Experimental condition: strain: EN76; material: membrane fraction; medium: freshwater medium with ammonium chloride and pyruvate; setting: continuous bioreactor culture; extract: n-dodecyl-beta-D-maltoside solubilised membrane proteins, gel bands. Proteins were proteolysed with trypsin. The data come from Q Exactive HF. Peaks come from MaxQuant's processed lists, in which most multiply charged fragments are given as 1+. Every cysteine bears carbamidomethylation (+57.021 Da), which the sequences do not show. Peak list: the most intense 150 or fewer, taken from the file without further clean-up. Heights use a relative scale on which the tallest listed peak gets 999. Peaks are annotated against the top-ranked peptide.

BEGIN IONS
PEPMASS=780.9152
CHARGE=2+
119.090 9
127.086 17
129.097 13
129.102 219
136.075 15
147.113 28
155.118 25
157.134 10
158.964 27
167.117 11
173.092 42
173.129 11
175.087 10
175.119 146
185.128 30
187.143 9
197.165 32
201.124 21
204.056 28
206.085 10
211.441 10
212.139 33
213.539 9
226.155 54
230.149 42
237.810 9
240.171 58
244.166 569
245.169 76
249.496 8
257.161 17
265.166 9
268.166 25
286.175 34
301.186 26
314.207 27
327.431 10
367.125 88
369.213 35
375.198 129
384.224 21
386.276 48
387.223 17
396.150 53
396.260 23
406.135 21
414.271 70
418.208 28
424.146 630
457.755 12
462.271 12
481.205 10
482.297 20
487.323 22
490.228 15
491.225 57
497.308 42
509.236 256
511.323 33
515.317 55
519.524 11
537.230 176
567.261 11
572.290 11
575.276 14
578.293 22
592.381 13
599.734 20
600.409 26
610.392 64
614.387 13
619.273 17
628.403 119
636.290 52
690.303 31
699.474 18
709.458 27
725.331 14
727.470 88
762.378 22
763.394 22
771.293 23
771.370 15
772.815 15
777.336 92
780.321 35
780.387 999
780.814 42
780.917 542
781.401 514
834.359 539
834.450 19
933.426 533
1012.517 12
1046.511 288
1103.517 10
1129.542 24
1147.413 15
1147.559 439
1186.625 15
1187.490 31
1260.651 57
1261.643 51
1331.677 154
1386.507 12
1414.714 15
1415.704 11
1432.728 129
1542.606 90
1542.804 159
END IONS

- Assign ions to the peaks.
  780.917 p 2+; 834.359 y8; 933.426 y9; 1147.559 y11; 1046.511 y10; 1331.677 y13; 175.119 y1; 1432.728 y14; 375.198 y3; 628.403 b6; 777.336 y7; 727.470 b7; 414.271 b4; 610.392 b6-H2O; 1260.651 y12; 515.317 b5; 386.276 a4; 173.092 internal TA; 497.308 b5-H2O; 230.149 b2; 286.175 internal TAL; 212.139 b2-H2O; 690.303 y6; 185.128 internal AL; 314.207 internal TIV; 709.458 b7-H2O; 301.186 b3; 600.409 a6; 268.166 internal TAL-H2O; 1129.542 y11-H2O; 396.260 b4-H2O; 487.323 a5; 699.474 a7; 619.273 y5; 387.223 internal TALT; 1414.714 y14-H2O; 1186.625 b12; 490.228 y4; 157.134 internal AL-CO

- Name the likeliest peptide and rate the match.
  KTALTIVGSAEDAER
Estimated probability: 99%
Not ruled out: -

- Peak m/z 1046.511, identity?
  That's y10 at m/z 1046.511, in other words the last 10 residues (IVGSAEDAER), charge 1+.

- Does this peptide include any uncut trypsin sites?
  1, namely after K1.

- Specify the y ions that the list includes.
  y1, y3, y4, y5, y6, y7, y8, y9, y10, y11, y12, y13 and y14.

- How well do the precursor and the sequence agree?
  Calculated m/z: 780.9150; error: +0.2 ppm.